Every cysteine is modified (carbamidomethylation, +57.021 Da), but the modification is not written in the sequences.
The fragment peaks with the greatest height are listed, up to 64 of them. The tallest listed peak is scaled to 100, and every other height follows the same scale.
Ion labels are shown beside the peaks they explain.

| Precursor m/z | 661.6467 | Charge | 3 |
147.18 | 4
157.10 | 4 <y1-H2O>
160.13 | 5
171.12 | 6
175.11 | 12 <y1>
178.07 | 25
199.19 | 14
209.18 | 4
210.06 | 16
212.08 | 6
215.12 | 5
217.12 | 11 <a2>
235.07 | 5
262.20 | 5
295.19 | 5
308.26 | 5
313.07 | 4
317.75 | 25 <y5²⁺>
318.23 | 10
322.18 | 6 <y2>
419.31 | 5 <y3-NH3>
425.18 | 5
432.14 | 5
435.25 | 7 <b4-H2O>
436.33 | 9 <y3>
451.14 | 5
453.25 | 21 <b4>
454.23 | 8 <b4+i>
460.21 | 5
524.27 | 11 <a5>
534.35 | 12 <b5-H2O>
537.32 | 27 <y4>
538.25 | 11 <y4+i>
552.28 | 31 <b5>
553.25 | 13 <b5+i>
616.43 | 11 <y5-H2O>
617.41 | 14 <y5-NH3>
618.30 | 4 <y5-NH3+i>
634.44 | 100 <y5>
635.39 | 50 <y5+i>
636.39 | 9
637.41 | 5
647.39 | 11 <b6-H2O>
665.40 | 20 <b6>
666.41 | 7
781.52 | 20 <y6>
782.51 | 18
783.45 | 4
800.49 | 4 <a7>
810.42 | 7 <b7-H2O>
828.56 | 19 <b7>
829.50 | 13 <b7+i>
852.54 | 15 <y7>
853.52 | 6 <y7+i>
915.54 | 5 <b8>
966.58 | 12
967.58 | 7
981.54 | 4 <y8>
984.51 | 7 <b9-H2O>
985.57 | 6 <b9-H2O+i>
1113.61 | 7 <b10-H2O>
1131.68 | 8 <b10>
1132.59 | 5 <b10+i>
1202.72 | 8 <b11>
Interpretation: EDAHVLYSSEAFPTNFR
Est. probability: 99%
Modified residues: none
Molecular formula: C89H127N23O29
Theoretical neutral mass: 1981.9170 Da
Error: +0.6 ppm
Backbone bonds with an ion: 13 of 16
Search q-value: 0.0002
Residues the ladder does not order: E1-H4

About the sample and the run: The protease here was trypsin. Fragmentation type: HCD. MS2 resolution: low (0.5 m/z tolerance).